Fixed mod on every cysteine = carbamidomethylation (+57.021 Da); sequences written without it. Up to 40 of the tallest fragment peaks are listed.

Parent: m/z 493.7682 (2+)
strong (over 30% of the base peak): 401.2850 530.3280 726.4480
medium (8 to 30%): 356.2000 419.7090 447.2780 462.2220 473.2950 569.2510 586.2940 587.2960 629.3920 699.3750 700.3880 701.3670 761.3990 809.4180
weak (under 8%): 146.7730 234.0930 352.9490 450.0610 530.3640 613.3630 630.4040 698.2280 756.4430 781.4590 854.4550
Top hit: EMPVELLR, confident, 99%
PTMs: none | Formula: C43H75N11O13S | Calculated mass: 985.5267 Da | Matched intensity: 50% | Observed mass: 985.522 Da
Annotation: 401.2850 y(3); 530.3280 y(4); 629.3920 y(5); 726.4480 y(6)

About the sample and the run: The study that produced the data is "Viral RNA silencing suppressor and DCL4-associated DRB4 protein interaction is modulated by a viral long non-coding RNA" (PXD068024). The specimen is from Nicotiana benthamiana. Sample conditions: material: leaf; treatment: TurboID-EYFP-p14 (bait); extract: streptavidin enrichment of biotinylated proteins; dose: 200 µM biotin; time: 40 h post-infiltration plus 6 h biotin; method: timsTOF Pro 2, DDA. Protease: trypsin.